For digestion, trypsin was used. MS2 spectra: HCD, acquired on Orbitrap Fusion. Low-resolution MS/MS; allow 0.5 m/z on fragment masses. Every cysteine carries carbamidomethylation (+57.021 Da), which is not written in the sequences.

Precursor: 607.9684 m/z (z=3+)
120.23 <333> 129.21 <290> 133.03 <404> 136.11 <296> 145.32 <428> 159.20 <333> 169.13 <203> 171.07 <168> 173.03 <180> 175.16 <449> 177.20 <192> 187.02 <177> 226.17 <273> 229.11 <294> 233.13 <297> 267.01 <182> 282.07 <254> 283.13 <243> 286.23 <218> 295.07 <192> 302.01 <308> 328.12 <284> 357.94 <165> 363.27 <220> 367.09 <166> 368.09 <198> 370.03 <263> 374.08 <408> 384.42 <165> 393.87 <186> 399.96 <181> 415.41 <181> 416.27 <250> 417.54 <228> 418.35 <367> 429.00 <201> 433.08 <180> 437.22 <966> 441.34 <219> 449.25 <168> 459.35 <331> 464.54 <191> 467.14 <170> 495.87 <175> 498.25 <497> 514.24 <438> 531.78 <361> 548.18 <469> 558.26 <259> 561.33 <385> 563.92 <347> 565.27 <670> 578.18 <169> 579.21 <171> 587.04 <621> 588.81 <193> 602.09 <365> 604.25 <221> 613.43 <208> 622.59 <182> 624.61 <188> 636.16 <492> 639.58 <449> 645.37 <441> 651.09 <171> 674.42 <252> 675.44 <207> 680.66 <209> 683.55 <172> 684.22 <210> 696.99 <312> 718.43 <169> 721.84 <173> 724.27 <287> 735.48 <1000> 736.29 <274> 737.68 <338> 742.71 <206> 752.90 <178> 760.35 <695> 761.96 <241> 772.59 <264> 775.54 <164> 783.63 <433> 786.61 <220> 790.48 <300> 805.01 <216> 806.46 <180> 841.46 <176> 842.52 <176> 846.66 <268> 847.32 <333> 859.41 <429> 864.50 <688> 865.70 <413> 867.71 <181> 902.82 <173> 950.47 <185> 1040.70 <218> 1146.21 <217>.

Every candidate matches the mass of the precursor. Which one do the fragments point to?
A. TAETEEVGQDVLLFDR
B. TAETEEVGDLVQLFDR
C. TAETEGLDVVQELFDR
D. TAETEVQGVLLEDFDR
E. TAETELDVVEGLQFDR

TAETELDVVEGLQFDR (E).

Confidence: 0.99
Assignments: immonium F (120.23), b2 (173.03), y1 (175.16), b3 (302.01), y3 (437.22), b5-18 (514.24), y9(2+) (531.78), b11-18(2+) (563.92), y4 (565.27), p-18(3+) (602.09), b6 (645.37), y6 (735.48), y6+i (736.29), b7 (760.35), b8-18 (841.46), b8 (859.41), y7 (864.50)